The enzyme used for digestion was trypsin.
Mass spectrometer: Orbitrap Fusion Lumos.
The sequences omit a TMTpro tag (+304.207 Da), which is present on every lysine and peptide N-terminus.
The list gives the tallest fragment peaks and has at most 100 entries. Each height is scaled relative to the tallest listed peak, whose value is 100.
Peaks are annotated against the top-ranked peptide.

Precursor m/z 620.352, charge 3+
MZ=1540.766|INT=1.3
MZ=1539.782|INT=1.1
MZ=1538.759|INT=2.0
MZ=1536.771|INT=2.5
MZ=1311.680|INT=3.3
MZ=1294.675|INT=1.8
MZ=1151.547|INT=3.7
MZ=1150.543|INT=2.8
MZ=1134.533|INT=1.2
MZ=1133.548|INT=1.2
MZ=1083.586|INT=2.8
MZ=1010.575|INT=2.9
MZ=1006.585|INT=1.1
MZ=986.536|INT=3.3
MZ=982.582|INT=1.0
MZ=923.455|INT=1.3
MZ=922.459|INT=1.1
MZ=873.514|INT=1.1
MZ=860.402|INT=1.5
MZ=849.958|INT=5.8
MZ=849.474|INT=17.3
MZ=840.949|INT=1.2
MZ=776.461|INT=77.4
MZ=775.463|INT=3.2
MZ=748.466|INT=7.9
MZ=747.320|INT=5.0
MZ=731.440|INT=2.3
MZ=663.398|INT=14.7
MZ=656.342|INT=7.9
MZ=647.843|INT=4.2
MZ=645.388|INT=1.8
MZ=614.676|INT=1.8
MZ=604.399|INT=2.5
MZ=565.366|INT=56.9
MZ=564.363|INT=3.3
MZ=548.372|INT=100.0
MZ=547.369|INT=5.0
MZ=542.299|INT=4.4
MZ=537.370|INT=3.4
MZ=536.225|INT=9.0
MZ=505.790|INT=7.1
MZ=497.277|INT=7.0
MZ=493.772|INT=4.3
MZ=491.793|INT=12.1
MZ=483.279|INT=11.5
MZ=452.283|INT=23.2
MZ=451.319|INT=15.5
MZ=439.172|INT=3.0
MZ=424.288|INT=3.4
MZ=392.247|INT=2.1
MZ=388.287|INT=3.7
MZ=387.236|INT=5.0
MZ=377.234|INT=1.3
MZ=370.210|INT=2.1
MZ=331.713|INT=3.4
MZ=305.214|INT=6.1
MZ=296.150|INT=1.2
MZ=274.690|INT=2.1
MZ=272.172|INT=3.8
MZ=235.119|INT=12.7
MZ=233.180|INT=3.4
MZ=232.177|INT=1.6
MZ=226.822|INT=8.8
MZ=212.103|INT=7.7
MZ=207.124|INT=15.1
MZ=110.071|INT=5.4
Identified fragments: 451.319 = y1, 548.372 = y2, 274.690 = y2++, 663.398 = y3, 849.474 = y4, 986.536 = y5, 493.772 = y5++, 1083.586 = y6, 542.299 = y6++, 1294.675 = y8, 647.843 = y8++, 452.283 = b1, 565.366 = b2, 776.461 = b4, 873.514 = b5, 1010.575 = b6, 505.790 = b6++, 1311.680 = b8, 656.342 = b8++, 645.388 = y3-H2O, 497.277 = b6-NH3++, 424.288 = a1, 537.370 = a2, 748.466 = a4, 982.582 = a6, 614.676 = p-NH3+++, 207.124 = int PH-CO, 212.103 = int PN, 235.119 = int PH, 439.172 = int HWD, 536.225 = int PHWD, 747.320 = int PNPHWD, 110.071 = Imm-H, 305.214 = tag ion
Interpretation: FLPNPHWDPK, secure
PTMs: only the fixed ones; Matched intensity: 81%; Bonds covered: 8 of 9; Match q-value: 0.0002; Neutral mass: 1858.034 Da; Stretches of unproven order: P3-N4